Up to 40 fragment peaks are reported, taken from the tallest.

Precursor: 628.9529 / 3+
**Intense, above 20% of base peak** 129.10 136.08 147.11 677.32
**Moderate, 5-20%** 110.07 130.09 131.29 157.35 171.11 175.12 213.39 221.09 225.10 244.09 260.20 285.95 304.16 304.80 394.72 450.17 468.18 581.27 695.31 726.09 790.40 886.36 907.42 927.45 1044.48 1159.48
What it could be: {"IGYYTQDHSEMNGELK": 0.90}
Elemental formula: C81H121N21O29S | Monoisotopic mass: 1883.8360 Da | Precursor error: +0.5 ppm | Intensity explained: 52% | Bonds covered: 5 of 15 | Protein: Uncharacterized ABC transporter ATP-binding protein YfmR (yfmR, O06476) | Protein positions: 383-398 | Stretches of unproven order: I1-G2, Y3-D7, S9-E14
Fragment annotation:
H immonium 110.07
y1-H2O+ 129.10
y1-NH3+ 130.09
Y immonium 136.08
y1+ 147.11
b2+ 171.11
internal HS 225.10
internal QD 244.09
y2+ 260.20
internal QDHS 468.18
y8+ 907.42
y9+ 1044.48

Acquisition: Sample from Bacillus subtilis subsp. subtilis str. 168. The digest was prepared with trypsin. Note that the instrument was Q Exactive.